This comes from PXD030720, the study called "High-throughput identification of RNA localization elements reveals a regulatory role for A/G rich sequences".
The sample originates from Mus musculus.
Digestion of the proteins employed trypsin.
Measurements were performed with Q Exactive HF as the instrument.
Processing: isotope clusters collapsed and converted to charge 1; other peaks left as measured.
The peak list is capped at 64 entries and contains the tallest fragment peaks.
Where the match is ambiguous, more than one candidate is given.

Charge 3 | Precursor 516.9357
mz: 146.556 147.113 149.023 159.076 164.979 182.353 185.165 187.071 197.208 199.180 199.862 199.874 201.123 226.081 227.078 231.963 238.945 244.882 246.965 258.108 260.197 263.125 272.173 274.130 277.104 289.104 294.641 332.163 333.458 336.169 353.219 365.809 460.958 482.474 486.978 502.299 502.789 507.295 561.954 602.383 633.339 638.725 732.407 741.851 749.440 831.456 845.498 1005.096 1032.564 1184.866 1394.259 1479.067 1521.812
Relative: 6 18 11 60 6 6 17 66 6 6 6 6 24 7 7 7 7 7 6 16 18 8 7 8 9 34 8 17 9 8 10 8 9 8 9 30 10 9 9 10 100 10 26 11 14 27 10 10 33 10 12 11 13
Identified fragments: 147.113 y1 +K | 260.197 y2 +L | 602.383 y6 | 831.456 y8 +ND | 187.071 b2 +DA | 258.108 b3 +A | 159.076 a2 | 332.163 internal ALM(ox)
Match: DAALM(ox)VTNDGATILK, 0.90
PTMs: oxidation on M5
Elemental formula: C65H113N17O24S
Calculated mass: 1547.7865 Da
Intensity explained: 28%
Cleavages seen: 6 of 14
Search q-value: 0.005
Source protein: T-complex protein 1 subunit beta (Cct2, P80314)
Protein's organism: Mus musculus